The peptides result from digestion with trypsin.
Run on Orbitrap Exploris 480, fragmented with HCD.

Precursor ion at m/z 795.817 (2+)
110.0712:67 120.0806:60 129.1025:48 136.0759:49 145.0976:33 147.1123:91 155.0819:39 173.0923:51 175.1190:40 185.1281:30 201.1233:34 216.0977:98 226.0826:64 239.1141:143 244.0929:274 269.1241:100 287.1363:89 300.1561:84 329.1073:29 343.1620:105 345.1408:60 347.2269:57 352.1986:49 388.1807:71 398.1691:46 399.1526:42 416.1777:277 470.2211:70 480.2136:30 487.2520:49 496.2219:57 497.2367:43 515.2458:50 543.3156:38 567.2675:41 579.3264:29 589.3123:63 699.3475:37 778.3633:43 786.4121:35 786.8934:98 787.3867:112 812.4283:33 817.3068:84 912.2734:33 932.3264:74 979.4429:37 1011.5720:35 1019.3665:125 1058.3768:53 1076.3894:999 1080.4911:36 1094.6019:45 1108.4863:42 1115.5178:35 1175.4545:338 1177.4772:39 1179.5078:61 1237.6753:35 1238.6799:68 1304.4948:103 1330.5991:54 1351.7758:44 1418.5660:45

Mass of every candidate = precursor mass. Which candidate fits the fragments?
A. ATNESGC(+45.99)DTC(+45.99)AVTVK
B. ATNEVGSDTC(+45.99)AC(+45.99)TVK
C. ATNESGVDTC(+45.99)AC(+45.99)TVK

Best fit: B

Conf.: 99%
Peak labels:
* 1076.3894 = y(10)
* 1175.4545 = y(11)
* 416.1777 = b(4)
* 244.0929 = NE internal
* 1019.3665 = y(9)
* 343.1620 = NEV internal
* 1304.4948 = y(12)
* 269.1241 = b(3)-18
* 216.0977 = TN internal
* 147.1123 = y(1)
* 287.1363 = b(3)
* 817.3068 = y(7)
* 932.3264 = y(8)
* 388.1807 = a(4)
* 226.0826 = NE-18 internal
* 345.1408 = TNE internal
* 347.2269 = y(3)
* 496.2219 = y(4)
* 1058.3768 = y(10)-18
* 173.0923 = b(2)
* 515.2458 = b(5)
* 487.2520 = a(5)
* 129.1025 = y(1)-18
* 398.1691 = b(4)-18
* 1418.5660 = y(13)
* 497.2367 = b(5)-18
* 399.1526 = b(4)-17
* 567.2675 = y(5)
* 155.0819 = b(2)-18
* 201.1233 = TV internal
* 145.0976 = a(2)